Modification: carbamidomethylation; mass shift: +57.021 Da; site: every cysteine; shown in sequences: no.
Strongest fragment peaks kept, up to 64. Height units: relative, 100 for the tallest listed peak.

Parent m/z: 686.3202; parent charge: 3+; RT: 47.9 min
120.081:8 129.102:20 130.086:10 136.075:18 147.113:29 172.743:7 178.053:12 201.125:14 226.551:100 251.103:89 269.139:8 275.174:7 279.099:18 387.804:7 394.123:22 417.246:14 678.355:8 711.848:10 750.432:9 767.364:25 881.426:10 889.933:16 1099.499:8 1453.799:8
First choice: DYDLQQESDKAAFEAAQK (very likely)
Mass error: +0.1 ppm | Bond coverage: 6 of 17 | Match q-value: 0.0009 | Protein: Eukaryotic translation initiation factor 3 subunit A (TIF32, S8FHL2) | Protein positions: 715-732 | Measured neutral mass: 2055.939 Da
Matched peaks:
147.113 → y1+ +K
275.174 → y2+ +Q
417.246 → y4+ +AA
711.848 → y13++
889.933 → y16++ +DLQ
279.099 → b2+ +DY
394.123 → b3+ +D
129.102 → y1-H2O+
130.086 → y1-NH3+
767.364 → y14-NH3++
881.426 → y16-NH3++
251.103 → a2+
120.081 → F immonium
136.075 → Y immonium

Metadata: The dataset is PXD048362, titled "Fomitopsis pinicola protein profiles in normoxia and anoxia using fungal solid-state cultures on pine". The sample was taken from Fomitopsis pinicola. The protease here was trypsin. The peptides were measured on Orbitrap Exploris 480.